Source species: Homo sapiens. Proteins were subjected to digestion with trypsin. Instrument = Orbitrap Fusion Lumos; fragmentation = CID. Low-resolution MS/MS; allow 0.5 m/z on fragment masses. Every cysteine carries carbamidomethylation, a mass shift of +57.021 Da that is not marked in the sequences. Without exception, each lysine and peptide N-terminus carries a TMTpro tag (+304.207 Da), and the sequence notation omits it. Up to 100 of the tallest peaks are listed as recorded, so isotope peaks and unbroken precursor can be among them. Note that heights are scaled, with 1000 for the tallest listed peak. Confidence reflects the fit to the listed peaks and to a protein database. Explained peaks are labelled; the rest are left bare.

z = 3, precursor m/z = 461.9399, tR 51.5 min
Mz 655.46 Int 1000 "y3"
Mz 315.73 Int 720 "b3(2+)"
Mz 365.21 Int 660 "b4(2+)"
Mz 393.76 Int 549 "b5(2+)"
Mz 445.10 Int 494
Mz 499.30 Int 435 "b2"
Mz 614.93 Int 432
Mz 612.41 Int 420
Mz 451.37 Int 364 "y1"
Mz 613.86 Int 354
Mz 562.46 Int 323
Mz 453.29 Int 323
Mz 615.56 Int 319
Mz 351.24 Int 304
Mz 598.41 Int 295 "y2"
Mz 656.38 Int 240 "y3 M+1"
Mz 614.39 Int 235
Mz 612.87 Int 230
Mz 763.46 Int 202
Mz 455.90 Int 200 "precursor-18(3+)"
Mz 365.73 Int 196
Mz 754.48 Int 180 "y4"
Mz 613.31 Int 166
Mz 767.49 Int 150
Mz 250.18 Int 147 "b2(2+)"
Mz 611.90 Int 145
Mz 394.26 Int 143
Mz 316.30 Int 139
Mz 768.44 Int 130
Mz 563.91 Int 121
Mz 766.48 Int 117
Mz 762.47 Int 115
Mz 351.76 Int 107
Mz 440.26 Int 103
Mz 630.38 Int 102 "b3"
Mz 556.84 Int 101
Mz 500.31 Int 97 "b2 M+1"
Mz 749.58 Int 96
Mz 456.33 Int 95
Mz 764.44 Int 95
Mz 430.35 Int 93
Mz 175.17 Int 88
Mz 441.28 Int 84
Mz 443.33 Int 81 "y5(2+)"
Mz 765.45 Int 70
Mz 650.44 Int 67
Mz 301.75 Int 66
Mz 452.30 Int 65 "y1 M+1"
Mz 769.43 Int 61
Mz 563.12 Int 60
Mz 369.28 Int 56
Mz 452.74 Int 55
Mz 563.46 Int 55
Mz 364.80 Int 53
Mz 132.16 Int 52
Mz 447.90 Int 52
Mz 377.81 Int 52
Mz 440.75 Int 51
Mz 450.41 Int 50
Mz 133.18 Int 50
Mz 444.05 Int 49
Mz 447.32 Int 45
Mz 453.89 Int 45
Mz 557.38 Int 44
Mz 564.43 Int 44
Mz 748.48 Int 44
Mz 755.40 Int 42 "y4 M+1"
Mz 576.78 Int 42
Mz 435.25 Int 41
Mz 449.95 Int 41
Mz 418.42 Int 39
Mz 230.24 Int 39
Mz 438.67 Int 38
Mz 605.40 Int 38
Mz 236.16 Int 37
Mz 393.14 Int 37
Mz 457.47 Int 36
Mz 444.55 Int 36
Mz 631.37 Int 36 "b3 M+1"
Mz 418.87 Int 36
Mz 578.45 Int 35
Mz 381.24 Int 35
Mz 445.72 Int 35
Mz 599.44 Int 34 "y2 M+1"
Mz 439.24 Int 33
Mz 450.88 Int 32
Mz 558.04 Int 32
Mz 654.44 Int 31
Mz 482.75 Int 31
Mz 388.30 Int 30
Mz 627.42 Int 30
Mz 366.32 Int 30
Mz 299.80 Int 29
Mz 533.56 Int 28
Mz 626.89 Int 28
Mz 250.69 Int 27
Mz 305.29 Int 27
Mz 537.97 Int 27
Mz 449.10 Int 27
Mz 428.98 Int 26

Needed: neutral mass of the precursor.
The calculation (m/z − 1.00728) × 3 returns 1382.798 Da.

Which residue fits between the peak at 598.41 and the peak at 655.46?
The gap is 57.05, which matches glycine (G), residue mass 57.02.

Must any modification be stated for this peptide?
Negative.

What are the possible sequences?
#1 GHMVGFK: strong, 95%

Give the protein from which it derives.
Integrin beta-4 (ITGB4, P16144), residues 752 to 758.

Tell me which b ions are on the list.
b2, b3, b4 and b5.

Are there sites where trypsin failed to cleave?
No site was missed.